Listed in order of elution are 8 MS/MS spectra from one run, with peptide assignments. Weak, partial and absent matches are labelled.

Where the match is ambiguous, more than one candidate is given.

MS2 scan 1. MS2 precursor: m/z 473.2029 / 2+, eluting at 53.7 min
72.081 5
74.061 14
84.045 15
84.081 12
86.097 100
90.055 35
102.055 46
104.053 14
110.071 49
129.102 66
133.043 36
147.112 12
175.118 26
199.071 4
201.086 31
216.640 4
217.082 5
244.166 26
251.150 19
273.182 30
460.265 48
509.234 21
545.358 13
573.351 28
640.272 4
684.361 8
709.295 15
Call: HLEEMSEA (prob. 80%)
Assigned peaks:
* 84.05 = immonium E-H2O
* 86.10 = immonium L/I
* 90.06 = y1
* 102.06 = immonium E
* 104.05 = immonium M
* 110.07 = immonium H
* 199.07 = internal SE-H2O
* 201.09 = y2-H2O
* 217.08 = internal SE
* 251.15 = b2
* 509.23 = b4
* 640.27 = b5
* 709.30 = b6-H2O

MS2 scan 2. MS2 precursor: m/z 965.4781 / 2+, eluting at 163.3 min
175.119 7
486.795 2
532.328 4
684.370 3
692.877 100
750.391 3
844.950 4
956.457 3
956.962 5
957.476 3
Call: no confident match

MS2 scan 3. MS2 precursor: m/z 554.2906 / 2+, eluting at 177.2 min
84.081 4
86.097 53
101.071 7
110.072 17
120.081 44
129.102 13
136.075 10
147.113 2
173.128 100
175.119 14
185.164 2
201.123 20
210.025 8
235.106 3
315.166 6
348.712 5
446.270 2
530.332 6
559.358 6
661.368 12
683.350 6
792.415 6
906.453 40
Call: no reliable match

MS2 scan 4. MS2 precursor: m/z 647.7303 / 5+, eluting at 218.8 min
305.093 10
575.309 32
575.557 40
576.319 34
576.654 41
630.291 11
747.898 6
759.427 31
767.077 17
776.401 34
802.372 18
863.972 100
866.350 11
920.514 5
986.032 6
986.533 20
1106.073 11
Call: SC[Carbamidomethyl]GVSFLDAPTEMLPAALHYLGKPTDSTKK (prob. 60%)
Assigned peaks:
* 305.09 = b3
* 576.32 = y16+++
* 576.65 = y16+++ 13C
* 776.40 = y7
* 863.97 = y16++
* 920.51 = y17++
* 986.03 = y18++

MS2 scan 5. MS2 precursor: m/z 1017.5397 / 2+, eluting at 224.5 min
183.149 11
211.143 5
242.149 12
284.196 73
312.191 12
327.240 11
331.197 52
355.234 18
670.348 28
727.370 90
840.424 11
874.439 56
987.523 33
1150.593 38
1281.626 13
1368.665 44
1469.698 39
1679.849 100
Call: LGIAPLTSMYLFGPNQPSK (prob. 99%)
Mods: none
Cleavages seen: 11 of 18
Order not shown by the fragments: L1-I3, P5-L6, P14-Q16, P17-K19
Assigned peaks:
* 183.15 = internal PL-CO
* 211.14 = internal PL
* 242.15 = internal GIA
* 284.20 = b3
* 312.19 = internal PLT
* 327.24 = a4
* 331.20 = y3
* 355.23 = b4
* 670.35 = y6
* 727.37 = y7
* 840.42 = y15++
* 874.44 = y8
* 987.52 = y9
* 1150.59 = y10
* 1281.63 = y11
* 1368.67 = y12
* 1469.70 = y13
* 1679.85 = y15

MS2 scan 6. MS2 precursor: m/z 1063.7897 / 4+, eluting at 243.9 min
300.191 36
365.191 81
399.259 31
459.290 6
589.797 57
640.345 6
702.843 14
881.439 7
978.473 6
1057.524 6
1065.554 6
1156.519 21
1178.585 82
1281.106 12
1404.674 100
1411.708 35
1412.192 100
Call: not identified

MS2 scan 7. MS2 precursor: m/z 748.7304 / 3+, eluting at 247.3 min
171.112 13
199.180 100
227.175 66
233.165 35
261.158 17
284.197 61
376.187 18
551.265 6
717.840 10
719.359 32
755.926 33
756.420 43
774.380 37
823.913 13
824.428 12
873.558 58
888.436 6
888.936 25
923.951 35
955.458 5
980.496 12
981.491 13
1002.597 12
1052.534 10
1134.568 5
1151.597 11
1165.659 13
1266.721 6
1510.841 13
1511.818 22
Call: unidentified

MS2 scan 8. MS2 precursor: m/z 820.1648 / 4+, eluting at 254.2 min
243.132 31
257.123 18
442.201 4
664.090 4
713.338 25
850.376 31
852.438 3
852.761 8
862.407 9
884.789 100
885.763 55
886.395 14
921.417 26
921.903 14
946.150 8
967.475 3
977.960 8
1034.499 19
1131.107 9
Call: not identified

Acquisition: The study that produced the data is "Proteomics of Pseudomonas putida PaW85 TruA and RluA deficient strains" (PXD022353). In terms of species, the sample is from Pseudomonas putida KT2440. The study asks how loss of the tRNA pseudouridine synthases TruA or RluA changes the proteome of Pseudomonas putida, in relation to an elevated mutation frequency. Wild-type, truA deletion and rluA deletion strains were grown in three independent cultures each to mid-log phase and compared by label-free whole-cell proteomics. Recorded for this sample: strain: PaW85 (KT2440 isogenic); material: whole cells; genotype: truA deletion; medium: M9 glucose + casamino acids; time: mid-log phase. Enzyme: trypsin. MS/MS acquired on LTQ Orbitrap XL.